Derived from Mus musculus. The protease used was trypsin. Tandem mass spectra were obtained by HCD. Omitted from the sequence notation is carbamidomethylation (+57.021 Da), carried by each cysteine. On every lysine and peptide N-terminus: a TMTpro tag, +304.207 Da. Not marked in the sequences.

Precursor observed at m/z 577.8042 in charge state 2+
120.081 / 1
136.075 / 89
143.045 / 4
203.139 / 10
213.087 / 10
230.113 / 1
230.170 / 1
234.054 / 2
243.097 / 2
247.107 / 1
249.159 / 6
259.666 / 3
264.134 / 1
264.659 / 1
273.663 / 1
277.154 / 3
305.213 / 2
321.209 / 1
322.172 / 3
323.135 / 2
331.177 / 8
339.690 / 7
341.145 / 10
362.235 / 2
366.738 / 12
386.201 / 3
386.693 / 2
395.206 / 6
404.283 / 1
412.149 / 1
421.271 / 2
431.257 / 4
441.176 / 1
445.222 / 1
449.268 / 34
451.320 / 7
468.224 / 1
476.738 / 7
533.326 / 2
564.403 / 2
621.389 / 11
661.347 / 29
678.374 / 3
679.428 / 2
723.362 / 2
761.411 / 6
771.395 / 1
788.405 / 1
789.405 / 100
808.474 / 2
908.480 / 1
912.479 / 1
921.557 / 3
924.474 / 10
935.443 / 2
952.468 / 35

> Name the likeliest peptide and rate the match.
1. GSPDQYLA, 98%

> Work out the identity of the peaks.
* 136.08 = immonium Y
* 203.14 = y2
* 213.09 = int. PD
* 249.16 = int. YL-CO
* 277.15 = int. YL
* 305.21 = tag ion
* 341.15 = int. PDQ
* 362.24 = b1
* 421.27 = a2
* 431.26 = b2-H2O
* 449.27 = b2
* 661.35 = b4
* 761.41 = a5
* 771.40 = b5-H2O
* 789.41 = b5
* 924.47 = a6
* 935.44 = b6-NH3
* 952.47 = b6

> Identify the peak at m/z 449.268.
m/z 449.268 is due to b2, that is, the first 2 residues (GS), charge 1+.

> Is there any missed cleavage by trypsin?
No missed sites.

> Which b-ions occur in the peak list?
b1, b2, b4, b5 and b6.

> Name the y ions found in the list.
y2.